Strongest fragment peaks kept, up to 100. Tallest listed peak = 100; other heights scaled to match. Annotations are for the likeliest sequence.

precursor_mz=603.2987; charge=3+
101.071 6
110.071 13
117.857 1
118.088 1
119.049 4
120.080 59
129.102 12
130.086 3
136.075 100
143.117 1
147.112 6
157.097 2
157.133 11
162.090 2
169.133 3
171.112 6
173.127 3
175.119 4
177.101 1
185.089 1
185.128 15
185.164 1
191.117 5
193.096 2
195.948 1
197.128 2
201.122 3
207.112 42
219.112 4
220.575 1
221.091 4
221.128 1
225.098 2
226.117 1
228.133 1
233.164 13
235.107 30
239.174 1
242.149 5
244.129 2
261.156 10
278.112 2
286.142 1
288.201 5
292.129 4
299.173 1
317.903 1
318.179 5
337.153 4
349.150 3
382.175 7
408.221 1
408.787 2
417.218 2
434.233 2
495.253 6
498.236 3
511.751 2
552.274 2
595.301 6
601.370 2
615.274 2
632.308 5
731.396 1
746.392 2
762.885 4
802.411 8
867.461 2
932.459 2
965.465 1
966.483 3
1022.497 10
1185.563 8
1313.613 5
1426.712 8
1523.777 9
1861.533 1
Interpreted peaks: 110.071: H immonium | 120.080: F immonium | 129.102: y1-H2O | 130.086: y1-NH3 | 136.075: Y immonium | 143.117: int LG-CO | 147.112: y1 | 171.112: int LG | 191.117: int AF-CO | 193.096: int YG-CO | 207.112: a2 | 219.112: int AF | 221.091: int YG | 225.098: int HS | 235.107: b2 | 242.149: int LGA | 244.129: y2-NH3 | 261.156: y2 | 278.112: int GYG | 292.129: int GAY | 318.179: int FLG | 349.150: int SFN | 382.175: b3 | 408.221: y3 | 495.253: b4 | 511.751: y9++ | 552.274: b5 | 615.274: y5-NH3 | 632.308: y5 | 802.411: y7 | 965.465: y8 | 1022.497: y9 | 1185.563: y10 | 1313.613: b12 | 1426.712: y13
ID: YAFLGAYGYGLHSFNK
Chance of being right: 0.99
Modified residues: none; Chemical formula: C88H118N20O22; Theoretical neutral mass: 1806.8730 Da; Mass error: +0.7 ppm; Share of listed intensity explained: 74%; Backbone bonds with an ion: 13 of 15; Neutral mass: 1806.874 Da; Residues the ladder does not order: Y1-A2, G10-L11

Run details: Protease: trypsin. MS used: Q Exactive. Fragments with a clear isotope pattern were recalculated as singly charged ions.